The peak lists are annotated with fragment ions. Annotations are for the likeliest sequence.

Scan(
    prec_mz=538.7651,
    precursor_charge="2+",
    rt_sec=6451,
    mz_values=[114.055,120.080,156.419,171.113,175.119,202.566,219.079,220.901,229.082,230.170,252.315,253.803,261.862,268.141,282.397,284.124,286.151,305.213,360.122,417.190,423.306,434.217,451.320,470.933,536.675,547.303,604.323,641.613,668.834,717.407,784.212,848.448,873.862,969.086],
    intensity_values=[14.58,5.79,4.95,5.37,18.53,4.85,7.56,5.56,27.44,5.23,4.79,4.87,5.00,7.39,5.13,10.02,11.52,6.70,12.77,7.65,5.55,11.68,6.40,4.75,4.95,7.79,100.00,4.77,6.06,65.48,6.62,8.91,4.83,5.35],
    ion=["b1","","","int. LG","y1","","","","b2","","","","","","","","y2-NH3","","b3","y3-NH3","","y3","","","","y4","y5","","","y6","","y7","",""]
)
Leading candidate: (ac)-ADMLGLMQR
Match confidence: very strong, 99%
Explained intensity: 70%
Bond coverage: 7 of 8
Protein: Adenylyl cyclase-associated protein 2 (Cap2, P52481)
Location: 2-10
Taxon: Rattus norvegicus
Order taken from the database: M7-Q8

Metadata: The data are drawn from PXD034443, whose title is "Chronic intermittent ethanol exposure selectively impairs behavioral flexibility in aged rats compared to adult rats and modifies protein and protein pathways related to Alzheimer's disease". Organism of origin: Rattus norvegicus. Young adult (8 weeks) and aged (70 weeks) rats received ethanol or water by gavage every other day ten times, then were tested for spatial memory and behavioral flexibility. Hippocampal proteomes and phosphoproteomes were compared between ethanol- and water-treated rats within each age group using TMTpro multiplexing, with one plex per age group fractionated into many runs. Sample conditions: material: hippocampus; time: aged (70 weeks old at start); extract: phosphopeptide enrichment; tmt mix: ethanol gavage and water gavage rats; fraction: 4. Proteolytic enzyme: trypsin. Mass spectrometer used: Q Exactive HF.